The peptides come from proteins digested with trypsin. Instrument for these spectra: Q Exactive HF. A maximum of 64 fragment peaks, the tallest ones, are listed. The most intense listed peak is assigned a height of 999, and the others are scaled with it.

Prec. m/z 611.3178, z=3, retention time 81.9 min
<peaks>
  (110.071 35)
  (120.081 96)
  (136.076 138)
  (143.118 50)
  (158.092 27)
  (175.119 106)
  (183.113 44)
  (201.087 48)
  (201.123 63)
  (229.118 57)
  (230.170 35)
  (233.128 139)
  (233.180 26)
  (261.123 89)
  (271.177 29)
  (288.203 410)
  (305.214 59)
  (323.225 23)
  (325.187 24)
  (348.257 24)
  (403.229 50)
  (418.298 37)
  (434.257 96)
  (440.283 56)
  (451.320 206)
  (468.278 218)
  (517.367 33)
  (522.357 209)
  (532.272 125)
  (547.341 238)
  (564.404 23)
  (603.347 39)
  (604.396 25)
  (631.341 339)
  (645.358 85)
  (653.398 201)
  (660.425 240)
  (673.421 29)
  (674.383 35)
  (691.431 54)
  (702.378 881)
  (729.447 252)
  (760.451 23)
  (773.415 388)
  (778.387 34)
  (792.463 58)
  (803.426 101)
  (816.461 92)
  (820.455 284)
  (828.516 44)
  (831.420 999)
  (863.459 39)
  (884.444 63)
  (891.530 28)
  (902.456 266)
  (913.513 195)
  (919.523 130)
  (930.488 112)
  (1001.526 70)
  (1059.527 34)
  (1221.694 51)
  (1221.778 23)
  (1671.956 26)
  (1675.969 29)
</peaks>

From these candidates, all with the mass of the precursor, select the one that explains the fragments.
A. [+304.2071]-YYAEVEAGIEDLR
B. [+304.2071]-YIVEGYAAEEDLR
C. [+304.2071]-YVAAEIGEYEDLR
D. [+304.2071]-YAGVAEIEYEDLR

A - [+304.2071]-YYAEVEAGIEDLR. Matched b and y ions: 14 for A, 5 for B, 5 for C and 5 for D.

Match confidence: high
Peak annotations:
ion	m/z
Imm-Y	136.076
y1-17	158.092
y1	175.119
AE internal	201.087
EV-28 internal	201.123
EV internal	229.118
y2-17	271.177
y2	288.203
tag ion	305.214
y3	403.229
a1	440.283
b1	468.278
y4	532.272
a2	603.347
b2	631.341
y5	645.358
a3	674.383
b3	702.378
y7	773.415
a4	803.426
b4	831.420
y8-18	884.444
y8	902.456
b5	930.488
y9	1001.526
b6	1059.527